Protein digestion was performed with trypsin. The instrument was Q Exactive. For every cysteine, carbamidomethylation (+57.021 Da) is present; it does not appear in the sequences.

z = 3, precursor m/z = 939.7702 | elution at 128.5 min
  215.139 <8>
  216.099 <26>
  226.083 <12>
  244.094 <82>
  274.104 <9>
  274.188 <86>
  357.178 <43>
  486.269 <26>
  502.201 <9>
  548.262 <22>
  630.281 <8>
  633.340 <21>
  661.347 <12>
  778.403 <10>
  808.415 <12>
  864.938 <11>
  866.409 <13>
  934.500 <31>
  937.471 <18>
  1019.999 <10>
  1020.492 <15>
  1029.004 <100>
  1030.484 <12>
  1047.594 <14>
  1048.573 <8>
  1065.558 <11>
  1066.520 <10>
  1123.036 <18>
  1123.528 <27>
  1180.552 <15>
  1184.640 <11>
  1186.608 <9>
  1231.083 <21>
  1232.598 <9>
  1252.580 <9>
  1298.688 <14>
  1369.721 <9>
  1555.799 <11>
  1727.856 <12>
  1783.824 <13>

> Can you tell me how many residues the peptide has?
25 residues long.

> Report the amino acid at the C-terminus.
Arginine (R).

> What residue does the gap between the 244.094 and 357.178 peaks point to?
Subtraction gives 113.084, which matches the residue mass of leucine or isoleucine (L/I) (113.084).

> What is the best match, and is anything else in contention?
NEITDGMPTMGDWANHLSTLFPDVR (almost certain, 99%)

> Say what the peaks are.
215.139,internal-IT
216.099,a2
226.083,b2-H2O
244.094,b2
274.104,internal-TDG
274.188,y2
357.178,b3
486.269,y4
502.201,internal-PTMGD
630.281,b6
633.340,y5
778.403,y13^2
934.500,y8
1019.999,y18-H2O^2
1020.492,y18-NH3^2
1029.004,y18^2
1047.594,y9
1123.036,y20^2
1123.528,y20^2 M+1
1180.552,y21^2
1184.640,y10
1231.083,y22^2
1298.688,y11
1369.721,y12
1555.799,y13
1727.856,y15

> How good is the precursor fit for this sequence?
Taking 939.7705 as the calculated m/z, the error equals -0.4 ppm.

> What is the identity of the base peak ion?
That peak, m/z 1029.004, is y18^2: the last 18 residues (PTMGDWANHLSTLFPDVR), charge 2+.

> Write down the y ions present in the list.
y2, y4, y5, y8, y9, y10, y11, y12, y13, y15, y18, y20, y21 and y22.

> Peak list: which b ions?
b2, b3 and b6.